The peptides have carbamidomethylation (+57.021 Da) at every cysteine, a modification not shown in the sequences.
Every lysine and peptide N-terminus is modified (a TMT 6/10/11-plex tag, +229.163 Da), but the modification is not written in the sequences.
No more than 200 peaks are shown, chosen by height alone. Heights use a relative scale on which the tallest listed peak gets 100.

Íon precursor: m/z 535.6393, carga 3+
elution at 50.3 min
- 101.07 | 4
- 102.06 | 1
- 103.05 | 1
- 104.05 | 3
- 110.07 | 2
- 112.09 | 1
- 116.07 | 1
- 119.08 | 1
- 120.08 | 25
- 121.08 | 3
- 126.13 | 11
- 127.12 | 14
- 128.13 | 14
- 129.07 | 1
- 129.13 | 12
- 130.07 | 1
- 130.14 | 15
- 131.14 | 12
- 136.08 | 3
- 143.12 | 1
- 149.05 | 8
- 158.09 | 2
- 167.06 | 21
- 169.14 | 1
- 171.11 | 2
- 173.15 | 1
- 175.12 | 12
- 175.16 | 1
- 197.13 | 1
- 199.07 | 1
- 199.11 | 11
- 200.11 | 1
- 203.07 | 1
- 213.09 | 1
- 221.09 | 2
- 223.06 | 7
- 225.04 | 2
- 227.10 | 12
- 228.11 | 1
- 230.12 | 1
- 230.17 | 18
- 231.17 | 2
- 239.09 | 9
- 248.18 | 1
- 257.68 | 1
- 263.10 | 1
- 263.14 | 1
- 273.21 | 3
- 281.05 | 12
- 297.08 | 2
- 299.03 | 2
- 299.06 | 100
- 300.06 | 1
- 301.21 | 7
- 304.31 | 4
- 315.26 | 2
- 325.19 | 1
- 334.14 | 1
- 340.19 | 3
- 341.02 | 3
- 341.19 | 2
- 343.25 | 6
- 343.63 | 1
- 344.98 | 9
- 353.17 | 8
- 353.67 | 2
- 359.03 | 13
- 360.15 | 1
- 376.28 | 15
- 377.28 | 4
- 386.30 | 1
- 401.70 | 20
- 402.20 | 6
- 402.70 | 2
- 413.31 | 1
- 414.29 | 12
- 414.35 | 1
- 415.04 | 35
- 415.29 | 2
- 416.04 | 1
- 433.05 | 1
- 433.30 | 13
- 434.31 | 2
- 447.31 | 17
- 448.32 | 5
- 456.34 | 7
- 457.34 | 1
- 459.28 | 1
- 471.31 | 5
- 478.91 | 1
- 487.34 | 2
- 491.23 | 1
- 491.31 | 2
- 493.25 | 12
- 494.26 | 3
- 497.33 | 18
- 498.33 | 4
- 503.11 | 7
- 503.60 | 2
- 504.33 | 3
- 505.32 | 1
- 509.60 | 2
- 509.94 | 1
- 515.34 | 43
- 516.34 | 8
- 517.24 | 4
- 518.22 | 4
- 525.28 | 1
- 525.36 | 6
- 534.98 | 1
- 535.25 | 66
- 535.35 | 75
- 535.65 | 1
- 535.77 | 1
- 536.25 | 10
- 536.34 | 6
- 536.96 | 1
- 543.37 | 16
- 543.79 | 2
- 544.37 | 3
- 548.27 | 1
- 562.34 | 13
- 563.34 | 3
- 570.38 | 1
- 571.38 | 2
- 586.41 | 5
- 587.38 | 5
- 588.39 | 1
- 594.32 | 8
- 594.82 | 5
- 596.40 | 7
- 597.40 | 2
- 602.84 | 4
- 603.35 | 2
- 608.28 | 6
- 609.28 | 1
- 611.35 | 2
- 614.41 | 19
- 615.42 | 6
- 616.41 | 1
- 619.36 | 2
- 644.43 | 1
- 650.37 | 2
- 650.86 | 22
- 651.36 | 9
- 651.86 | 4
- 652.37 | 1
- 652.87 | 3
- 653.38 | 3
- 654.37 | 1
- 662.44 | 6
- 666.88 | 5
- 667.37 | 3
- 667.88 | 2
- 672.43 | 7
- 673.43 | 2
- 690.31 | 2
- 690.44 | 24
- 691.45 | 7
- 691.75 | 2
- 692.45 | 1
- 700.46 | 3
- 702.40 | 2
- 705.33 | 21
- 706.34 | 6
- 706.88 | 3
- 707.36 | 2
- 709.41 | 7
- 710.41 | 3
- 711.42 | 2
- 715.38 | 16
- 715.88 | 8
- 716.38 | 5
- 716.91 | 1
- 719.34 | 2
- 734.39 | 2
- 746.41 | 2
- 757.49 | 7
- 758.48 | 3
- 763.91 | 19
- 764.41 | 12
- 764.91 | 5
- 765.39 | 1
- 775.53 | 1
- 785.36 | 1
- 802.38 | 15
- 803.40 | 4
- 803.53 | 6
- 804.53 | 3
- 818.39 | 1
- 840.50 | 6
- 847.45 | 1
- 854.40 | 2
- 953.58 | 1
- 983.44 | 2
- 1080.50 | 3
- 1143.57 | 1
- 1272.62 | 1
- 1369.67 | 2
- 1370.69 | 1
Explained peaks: 175.12 y1 +R, 493.25 y4 +GNF, 608.28 y5 +D, 705.33 y6 +P, 353.17 y6++, 802.38 y7 +P, 401.70 y7++, 343.25 b1 +I, 456.34 b2 +L, 543.37 b3 +S, 690.44 b4 +F, 158.09 y1-NH3, 785.36 y7-NH3, 525.36 b3-H2O, 672.43 b4-H2O, 315.26 a1, 662.44 a4, 112.09 immonium R-NH3, 120.08 immonium F, 230.17 whole tag, 126.13 tag reporter, 127.12 tag reporter, 128.13 tag reporter, 129.13 tag reporter, 130.14 tag reporter, 131.14 tag reporter, 121.08 immonium F 13C, 231.17 whole tag 13C, 353.67 y6++ 13C, 402.20 y7++ 13C, 402.70 y7++ 13C2, 457.34 b2 13C, 494.26 y4 13C, 544.37 b3 13C, 609.28 y5 13C, 673.43 b4-H2O 13C, 691.45 b4 13C, 692.45 b4 13C2, 706.34 y6 13C
Best match: ILSFIPPDGNFR - near certain
Modified residues: only the fixed ones; Molecular formula: C73[13C]4H118N17[15N]O19; Calculated mass: 1603.8925 Da; Explained intensity: 26%; Protein: AP-3 complex subunit mu-2 (Ap3m2, P53678); Protein positions: 247-258; Order not fixed by the main ion series: G9-F11

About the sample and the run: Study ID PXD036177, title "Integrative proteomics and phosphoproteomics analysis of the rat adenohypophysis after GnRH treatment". The biological source of the sample is Rattus norvegicus. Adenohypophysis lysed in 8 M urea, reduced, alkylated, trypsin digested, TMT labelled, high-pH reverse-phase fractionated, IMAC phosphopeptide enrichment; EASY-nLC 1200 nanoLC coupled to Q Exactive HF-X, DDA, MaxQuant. Conditions of this sample: material: adenohypophysis; multiplexed conditions: negative control and GnRH (gonadorelin) treated. The proteins underwent trypsin digestion. Precursor fragmentation: HCD.